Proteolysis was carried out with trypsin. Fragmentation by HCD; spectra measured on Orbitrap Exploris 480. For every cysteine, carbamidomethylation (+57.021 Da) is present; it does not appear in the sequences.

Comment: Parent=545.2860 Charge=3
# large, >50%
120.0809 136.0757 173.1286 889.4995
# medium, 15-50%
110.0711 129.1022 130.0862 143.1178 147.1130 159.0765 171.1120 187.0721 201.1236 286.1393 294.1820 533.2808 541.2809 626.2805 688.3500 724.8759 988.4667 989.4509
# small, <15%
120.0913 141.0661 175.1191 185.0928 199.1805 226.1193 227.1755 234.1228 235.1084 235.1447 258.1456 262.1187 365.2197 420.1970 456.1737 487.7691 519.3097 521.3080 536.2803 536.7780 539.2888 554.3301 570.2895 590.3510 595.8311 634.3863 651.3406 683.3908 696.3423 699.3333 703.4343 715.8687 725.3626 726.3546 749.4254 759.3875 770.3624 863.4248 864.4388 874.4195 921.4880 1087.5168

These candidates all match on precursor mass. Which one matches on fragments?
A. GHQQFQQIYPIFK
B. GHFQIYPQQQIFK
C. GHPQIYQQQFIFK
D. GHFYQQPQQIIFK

Best fit: C

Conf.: 0.90
Explained peaks: 147.1130: y1, 294.1820: y2, 554.3301: y4, 420.1970: b4, 533.2808: b5, 696.3423: b6, 129.1022: y1-H2O, 130.0862: y1-NH3, 921.4880: y7-NH3, 536.2803: internal QFIF, 110.0711: Imm-H, 120.0809: Imm-F, 136.0757: Imm-Y
Further peaks fit a co-eluting peptide: SLGEIAALTSK, charge 2, m/z 545.31; its peaks: 201.1236: b2, 258.1456: b3, 519.3097: y5, 590.3510: y6, 703.4343: y7, 889.4995: y9